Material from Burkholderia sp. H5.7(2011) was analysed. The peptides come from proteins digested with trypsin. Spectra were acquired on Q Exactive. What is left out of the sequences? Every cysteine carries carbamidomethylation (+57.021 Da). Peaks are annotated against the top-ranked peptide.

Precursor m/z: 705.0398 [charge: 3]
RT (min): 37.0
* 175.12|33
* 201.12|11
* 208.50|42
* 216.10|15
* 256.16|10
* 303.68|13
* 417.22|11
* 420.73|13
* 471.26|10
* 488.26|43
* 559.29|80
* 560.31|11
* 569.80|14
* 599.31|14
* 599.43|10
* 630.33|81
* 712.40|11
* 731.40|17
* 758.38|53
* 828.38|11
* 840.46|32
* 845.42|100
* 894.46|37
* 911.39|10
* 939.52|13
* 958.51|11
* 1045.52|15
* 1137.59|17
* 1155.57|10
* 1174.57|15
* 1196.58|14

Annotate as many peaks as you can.
y1 = 175.12; internal-SI = 201.12; internal-SQ = 216.10; y3 = 417.22; b7++ = 420.73; b4 = 471.26; y4 = 488.26; y5 = 559.29; b10-NH3++ = 569.80; b5 = 599.31; y6 = 630.33; b6 = 712.40; y7 = 758.38; y8-NH3 = 828.38; b7 = 840.46; y8 = 845.42; b8 = 939.52; y9 = 958.51; y10 = 1045.52; b10-H2O = 1137.59; y11 = 1174.57

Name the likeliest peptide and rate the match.
NKVEQLQVESISQAAANQR, probability 99%

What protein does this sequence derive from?
ATP-dependent helicase HrpA (NCTC10661_06035, A0AAE8NK69, Burkholderia cepacia), residues 430 to 448 (not unique: other genes encoding it, 18).

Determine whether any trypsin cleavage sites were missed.
Count: 1. Location: after K2.